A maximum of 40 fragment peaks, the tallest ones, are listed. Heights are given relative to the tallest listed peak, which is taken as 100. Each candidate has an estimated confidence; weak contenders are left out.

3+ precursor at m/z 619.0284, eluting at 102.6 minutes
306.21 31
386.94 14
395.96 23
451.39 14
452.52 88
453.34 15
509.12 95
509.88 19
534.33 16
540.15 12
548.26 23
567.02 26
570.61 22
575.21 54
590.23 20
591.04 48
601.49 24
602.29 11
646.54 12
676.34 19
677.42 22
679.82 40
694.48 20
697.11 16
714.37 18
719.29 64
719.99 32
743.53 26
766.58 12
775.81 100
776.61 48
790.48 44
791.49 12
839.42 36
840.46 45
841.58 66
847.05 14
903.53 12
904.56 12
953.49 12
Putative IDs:
1. [+304.2071]-IASTLLLYQELMR (99%)
Modified residues: a TMTpro tag on the N-terminus; Molecular formula: C78[13C]7H144N18[15N]2O23S; Calculated monoisotopic mass: 1854.0609 Da; Mass error: +1.3 ppm; Taxon: Homo sapiens; Measured neutral mass: 1854.063 Da
Assigned peaks:
| m/z | ion |
|---|---|
| 775.81 | b11++ |
| 509.12 | b7++ |
| 452.52 | b6++ |
| 719.29 | y12++ or b10++ |
| 790.48 | b5 |
| 839.42 | y6 |
| 306.21 | y2 |
| 548.26 | y4 |
| 677.42 | b4 |
| 590.23 | b8++ or y9++ |
| 676.34 | y5 |
| 791.49 | b5 13C |
| 903.53 | b6 |
| 766.58 | b11-H2O++ |

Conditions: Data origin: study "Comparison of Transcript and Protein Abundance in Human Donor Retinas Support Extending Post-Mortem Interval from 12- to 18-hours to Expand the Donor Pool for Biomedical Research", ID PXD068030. Sample origin: Homo sapiens. Proteolysis was carried out with trypsin. The mass spectrometer used was Orbitrap Eclipse, with CID as the fragmentation method. Fragments were measured at unit resolution, so match them within 0.5 m/z.